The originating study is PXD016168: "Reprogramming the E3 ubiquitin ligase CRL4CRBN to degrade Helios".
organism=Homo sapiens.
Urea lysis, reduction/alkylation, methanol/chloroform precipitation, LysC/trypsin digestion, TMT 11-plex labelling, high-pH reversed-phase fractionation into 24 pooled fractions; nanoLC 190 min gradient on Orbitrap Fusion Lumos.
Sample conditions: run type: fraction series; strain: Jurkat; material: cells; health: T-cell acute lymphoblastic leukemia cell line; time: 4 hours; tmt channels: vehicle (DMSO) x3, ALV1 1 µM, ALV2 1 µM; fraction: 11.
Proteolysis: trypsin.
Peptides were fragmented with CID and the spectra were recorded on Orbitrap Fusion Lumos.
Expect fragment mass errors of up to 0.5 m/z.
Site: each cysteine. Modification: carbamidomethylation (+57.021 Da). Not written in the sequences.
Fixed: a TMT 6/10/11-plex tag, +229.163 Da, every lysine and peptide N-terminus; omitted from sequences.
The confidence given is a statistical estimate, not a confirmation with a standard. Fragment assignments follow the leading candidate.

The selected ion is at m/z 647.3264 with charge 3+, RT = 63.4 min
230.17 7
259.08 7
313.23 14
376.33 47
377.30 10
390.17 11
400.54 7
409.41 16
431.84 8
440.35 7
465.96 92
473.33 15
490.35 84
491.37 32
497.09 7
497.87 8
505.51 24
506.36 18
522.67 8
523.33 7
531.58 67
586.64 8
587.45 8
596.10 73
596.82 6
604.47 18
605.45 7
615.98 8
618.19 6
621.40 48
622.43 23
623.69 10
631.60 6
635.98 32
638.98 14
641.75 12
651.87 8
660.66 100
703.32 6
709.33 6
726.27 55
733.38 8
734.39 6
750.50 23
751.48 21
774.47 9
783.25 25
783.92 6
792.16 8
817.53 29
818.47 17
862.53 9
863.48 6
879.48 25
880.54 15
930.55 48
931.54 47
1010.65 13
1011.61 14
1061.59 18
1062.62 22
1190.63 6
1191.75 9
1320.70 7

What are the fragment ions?
  660.66 b13^2
  465.96 b10^2
  490.35 y2
  596.10 b12^2
  531.58 b11^2
  726.27 b14^2
  930.55 b10
  621.40 y3
  376.33 y1
  491.37 y2 iso1
  817.53 b9
  879.48 y5
  783.25 b15^2
  750.50 y4
  622.43 y3 iso1
  1061.59 b11
  604.47 y3-NH3
  818.47 b9 iso1
  409.41 b9^2
  880.54 y5 iso1
  473.33 y2-NH3
  638.98 y10-H2O^2
  1010.65 y6
  641.75 prec-H2O^3
  377.30 y1 iso1
  862.53 y5-NH3
  733.38 y13^2 or y4-NH3
  440.35 y5^2
  605.45 y3-NH3 iso1
  1190.63 b12
  703.32 b7
  863.48 y5-NH3 iso1

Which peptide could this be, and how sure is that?
ASSGGGGGGLMEEMNK
Probability: 0.99

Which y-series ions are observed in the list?
y1, y2, y3, y4, y5 and y6.

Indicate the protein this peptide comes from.
Ena/VASP-like protein (EVL, Q9UI08), residues 258 to 273.

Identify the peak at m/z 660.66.
mz=660.66; ion=b13^2; description=the first 13 residues (ASSGGGGGGLMEE), charge 2+

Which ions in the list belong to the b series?
b7, b9, b10, b11, b12, b13, b14 and b15.